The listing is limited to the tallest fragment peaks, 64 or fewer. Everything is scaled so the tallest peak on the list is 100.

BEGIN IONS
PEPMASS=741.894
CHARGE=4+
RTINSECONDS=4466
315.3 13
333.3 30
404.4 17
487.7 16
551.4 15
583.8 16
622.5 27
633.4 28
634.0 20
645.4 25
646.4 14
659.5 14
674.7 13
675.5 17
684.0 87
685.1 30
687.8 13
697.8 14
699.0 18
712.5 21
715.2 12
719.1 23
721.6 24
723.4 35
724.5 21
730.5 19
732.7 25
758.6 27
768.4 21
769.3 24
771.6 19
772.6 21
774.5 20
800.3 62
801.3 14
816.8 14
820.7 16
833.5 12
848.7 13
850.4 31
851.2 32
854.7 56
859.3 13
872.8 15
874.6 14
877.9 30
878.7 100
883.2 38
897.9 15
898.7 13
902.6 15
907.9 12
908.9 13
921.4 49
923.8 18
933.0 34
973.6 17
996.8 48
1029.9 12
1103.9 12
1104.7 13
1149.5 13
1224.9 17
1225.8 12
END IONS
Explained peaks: 333.3 -> y3 +EGK, 404.4 -> y4 +A, 645.4 -> y6 +QI, 758.6 -> y7 +I, 973.6 -> y9 +SQ, 715.2 -> y13^2+, 771.6 -> y14^2+ +I, 800.3 -> y15^2+ +G, 850.4 -> y16^2+ +T, 583.8 -> b10^2+, 633.4 -> b11^2+ +V, 684.0 -> b12^2+ +T, 712.5 -> b13^2+ +G, 769.3 -> b14^2+ +I, 883.2 -> b16^2+ +DL, 996.8 -> b18^2+ +VQ, 1224.9 -> b22^2+, 315.3 -> y3-18, 646.4 -> y6 isotope
Sequence: LQVEHTVTEEVTGIDLVQSQIQIAEGK (0.99)
Mods: none
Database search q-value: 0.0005

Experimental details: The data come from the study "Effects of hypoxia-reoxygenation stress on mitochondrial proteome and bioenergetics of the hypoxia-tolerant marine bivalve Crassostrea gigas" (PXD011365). Species of origin: Magallana gigas. Experimental condition: material: gill mitochondria. The enzyme used for digestion was trypsin. Fragmentation method: CID. Fragments were measured at unit resolution, so match them within 0.5 m/z.